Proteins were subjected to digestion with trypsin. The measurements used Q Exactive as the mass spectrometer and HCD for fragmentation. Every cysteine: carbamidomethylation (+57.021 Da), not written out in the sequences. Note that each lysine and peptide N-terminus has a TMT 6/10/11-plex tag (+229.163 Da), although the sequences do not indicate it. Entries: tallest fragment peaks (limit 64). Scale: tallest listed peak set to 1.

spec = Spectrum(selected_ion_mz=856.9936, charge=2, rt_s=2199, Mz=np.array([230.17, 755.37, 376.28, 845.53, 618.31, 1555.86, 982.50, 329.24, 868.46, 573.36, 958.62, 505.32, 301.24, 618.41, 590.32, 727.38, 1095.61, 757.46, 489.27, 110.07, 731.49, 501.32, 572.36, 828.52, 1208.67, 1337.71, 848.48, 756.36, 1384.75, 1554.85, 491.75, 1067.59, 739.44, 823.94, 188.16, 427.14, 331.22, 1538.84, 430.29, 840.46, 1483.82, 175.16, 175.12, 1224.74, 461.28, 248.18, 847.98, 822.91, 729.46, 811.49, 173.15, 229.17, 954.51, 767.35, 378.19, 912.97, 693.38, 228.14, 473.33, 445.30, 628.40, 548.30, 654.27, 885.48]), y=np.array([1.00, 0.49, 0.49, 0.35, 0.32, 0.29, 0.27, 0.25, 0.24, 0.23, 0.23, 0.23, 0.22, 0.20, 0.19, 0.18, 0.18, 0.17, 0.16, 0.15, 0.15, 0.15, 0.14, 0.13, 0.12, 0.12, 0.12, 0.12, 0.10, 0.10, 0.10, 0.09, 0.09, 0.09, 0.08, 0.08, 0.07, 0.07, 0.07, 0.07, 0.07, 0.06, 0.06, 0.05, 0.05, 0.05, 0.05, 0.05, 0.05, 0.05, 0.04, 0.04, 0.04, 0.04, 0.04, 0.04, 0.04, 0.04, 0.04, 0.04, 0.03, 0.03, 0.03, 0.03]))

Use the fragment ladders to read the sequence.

The precursor ion at m/z 856.9936 carries charge 2+, so its neutral mass is 1711.973 Da.

Here is the y series, read from the C-terminus and starting from water plus a proton (19.018):
y1 376.28: +357.26 = K(+229.16)
y2 505.32: +129.04 = E
y3 618.41: +113.09 = L/I
y4 731.49: +113.08 = L/I
y5 845.53: +114.04 = N
y6 958.62: +113.09 = L/I
y(n) 1384.75: +426.13 = a gap, not read here
Intact peptide (MH+) less the final y ion: 328.23 = V with the terminal +229.16

b ladder from the N-terminus, baseline proton = 1.007:
b1 329.24: +328.23 = V with the terminal +229.16
b2 489.27: +160.03 = C(+57.02)
b3 618.31: +129.04 = E
b4 755.37: +137.06 = H
b5 868.46: +113.09 = L/I
b6 982.50: +114.04 = N
b8 1208.67: +226.17 = maybe L/I + L/I
b9 1337.71: +129.04 = E
Delta mass, final b ion to full peptide (MH+ minus water): 357.26 = K(+229.16)

Peptide match VCEHLNLLEK; calc. mass 1711.970 Da. The mass differences alone cannot distinguish L from I.

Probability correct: 0.99
Fragment annotation: 376.28 [y1]; 505.32 [y2]; 618.41 [y3]; 731.49 [y4]; 845.53 [y5]; 958.62 [y6]; 1384.75 [y9]; 329.24 [b1]; 489.27 [b2]; 618.31 [b3]; 755.37 [b4]; 868.46 [b5]; 982.50 [b6]; 491.75 [b6^2]; 548.30 [b7^2]; 1208.67 [b8]; 1337.71 [b9]; 301.24 [a1]; 461.28 [a2]; 590.32 [a3]; 727.38 [a4]; 840.46 [a5]; 954.51 [a6]; 847.98 [precursor-H2O^2]; 848.48 [precursor-NH3^2]; 228.14 [internal LN]; 427.14 [internal CEH]; 110.07 [immonium H]; 230.17 [whole tag]